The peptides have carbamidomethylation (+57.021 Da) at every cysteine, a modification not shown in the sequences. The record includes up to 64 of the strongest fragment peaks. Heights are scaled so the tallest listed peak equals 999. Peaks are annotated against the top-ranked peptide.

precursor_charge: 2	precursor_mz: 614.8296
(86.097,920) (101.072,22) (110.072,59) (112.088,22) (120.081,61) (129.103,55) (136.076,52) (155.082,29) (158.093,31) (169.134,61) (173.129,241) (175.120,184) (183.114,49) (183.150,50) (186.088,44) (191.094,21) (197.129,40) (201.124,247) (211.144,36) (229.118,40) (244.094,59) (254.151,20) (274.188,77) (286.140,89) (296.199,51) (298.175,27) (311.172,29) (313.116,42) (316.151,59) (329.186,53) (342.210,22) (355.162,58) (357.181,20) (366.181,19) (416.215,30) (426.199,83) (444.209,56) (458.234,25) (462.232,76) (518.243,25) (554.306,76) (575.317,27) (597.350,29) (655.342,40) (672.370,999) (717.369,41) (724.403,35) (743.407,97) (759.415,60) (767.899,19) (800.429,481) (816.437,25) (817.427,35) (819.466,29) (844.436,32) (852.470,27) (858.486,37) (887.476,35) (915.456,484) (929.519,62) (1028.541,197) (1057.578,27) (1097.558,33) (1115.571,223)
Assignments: y1 at 175.120, y4 at 462.232, y5 at 575.317, y6 at 672.370, y7 at 743.407, y8 at 800.429, y9 at 915.456, y9++ at 458.234, y10 at 1028.541, y11 at 1115.571, b2 at 201.124, y1-NH3 at 158.093, y6-NH3 at 655.342, y11-H2O at 1097.558, b2-H2O at 183.114, b3-H2O at 296.199, a2 at 173.129, int PI-CO at 183.150, int PI at 211.144, int LD at 229.118, int DGA at 244.094, int LDG at 286.140, int PIS at 298.175, int SLD at 316.151, int LDGA at 357.181, imm(L/I) at 86.097, imm(R-NH3) at 112.088
Proposed peptides:
* ISLDGAPISAER (high, 99%)
Modifications: none | Molecular formula: C52H89N15O19 | Calculated mass: 1227.6459 Da | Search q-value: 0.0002 | From protein: tetrahydrofolate synthase (fgs, A0ABY3Z699) | Taxon: Streptomyces rimosus | Residues whose order the peaks leave open: S9-E11

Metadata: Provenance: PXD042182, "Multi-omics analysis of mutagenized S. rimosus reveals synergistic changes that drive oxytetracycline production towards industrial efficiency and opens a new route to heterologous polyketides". organism=Streptomyces rimosus subsp. rimosus. Experimental condition: material: cells. Protein digestion was performed with trypsin. Note that the instrument was Q Exactive HF. Fragment m/z values are singly charged equivalents where a charge could be assigned, and as recorded otherwise.